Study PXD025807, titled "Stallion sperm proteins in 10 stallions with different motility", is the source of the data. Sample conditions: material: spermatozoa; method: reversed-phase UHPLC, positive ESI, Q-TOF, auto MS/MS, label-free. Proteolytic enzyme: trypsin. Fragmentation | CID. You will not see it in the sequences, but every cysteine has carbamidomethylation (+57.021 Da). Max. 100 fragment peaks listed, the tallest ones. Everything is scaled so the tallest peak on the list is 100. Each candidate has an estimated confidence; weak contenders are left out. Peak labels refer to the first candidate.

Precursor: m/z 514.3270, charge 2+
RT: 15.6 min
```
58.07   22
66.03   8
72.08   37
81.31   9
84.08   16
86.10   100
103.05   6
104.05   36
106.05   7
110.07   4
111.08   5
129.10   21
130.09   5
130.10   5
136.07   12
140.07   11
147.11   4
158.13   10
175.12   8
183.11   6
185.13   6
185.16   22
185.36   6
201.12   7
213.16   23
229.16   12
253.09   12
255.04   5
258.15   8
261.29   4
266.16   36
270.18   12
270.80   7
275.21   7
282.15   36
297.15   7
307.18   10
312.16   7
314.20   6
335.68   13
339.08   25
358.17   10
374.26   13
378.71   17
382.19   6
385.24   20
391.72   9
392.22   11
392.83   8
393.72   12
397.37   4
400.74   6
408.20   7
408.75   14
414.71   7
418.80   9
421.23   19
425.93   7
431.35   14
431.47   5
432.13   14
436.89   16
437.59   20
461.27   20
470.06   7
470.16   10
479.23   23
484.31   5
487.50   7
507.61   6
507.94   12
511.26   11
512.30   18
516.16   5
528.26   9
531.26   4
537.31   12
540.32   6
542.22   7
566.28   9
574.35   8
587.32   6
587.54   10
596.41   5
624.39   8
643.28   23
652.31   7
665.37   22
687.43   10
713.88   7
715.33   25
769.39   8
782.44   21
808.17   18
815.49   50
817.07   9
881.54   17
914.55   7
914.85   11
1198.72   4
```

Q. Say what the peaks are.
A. 147.11: y1 +K, 275.21: y2 +K, 461.27: y4 +GE, 574.35: y5 +L, 687.43: y6 +L, 815.49: y8 +GA, 914.55: y9 +V, 213.16: b2 +LV, 270.18: b3 +G, 881.54: b9, 129.10: y1-H2O, 130.09: y1-NH3, 185.16: a2, 72.08: imm V, 84.08: imm K-NH3, 86.10: imm L/I, 130.10: y1-H2O isotope

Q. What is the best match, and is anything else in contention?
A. LVGALLGEKK
Conf.: 99%

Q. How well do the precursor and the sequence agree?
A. A theoretical m/z of 514.3291 puts the error at -4.2 ppm.

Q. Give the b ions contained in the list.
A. b2, b3 and b9.

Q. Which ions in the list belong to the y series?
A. y1, y2, y4, y5, y6, y8 and y9.

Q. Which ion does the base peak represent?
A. Ion: imm L/I. m/z: 86.10. Corresponds to the immonium ion of leucine or isoleucine.